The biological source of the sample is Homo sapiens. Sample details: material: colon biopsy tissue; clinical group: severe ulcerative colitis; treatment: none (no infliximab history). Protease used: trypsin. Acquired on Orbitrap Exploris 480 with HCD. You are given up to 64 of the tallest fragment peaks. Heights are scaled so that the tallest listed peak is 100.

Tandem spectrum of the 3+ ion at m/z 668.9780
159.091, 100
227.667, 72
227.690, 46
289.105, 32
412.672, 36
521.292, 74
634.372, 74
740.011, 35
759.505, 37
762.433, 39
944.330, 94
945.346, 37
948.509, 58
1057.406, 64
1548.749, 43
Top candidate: DPTGMDPDDIWQLSSSLK
Confidence in the match: fairly high, 90%
Not ruled out: none in contention
Chemical formula: C86H133N21O32S
Error: -1.2 ppm
Explained intensity: 60%
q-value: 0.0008
Protein match: Signal peptidase complex subunit 2 (SPCS2, Q15005)
Location: 147-164
Order not shown by the fragments: D1-D9, S14-K18
Explained peaks: 159.091 -> imm(W); 521.292 -> y5+; 634.372 -> y6+; 762.433 -> y7+; 944.330 -> b9+; 948.509 -> y8+; 1057.406 -> b10+